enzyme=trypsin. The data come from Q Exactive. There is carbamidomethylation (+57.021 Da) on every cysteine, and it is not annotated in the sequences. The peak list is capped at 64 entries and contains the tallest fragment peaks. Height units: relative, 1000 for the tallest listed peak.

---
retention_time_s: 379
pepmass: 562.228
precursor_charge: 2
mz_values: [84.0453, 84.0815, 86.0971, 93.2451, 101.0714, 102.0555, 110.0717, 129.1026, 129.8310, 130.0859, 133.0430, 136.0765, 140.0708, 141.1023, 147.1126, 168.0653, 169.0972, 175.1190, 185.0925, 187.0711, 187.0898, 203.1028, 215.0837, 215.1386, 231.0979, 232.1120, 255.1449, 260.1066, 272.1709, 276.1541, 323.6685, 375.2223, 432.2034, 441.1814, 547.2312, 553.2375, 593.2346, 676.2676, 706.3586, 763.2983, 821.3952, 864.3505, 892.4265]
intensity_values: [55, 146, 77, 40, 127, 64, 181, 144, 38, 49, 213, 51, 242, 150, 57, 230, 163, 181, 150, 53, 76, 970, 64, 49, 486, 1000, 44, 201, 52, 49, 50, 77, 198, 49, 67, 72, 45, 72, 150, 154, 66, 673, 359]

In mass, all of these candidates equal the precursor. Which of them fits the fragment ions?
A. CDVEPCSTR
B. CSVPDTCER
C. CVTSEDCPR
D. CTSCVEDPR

Option: C; peptide: CVTSEDCPR. In terms of matched b and y ions, the counts are 1 for A, 1 for B, 8 for C and 2 for D.

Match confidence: confident
What each peak is:
84.0453	imm E-H2O
102.0555	imm E
133.0430	a1+
175.1190	y1+
232.1120	a2+
255.1449	y2-NH3+
260.1066	b2+
272.1709	y2+
432.2034	y3+
547.2312	y4+
676.2676	y5+
763.2983	y6+
864.3505	y7+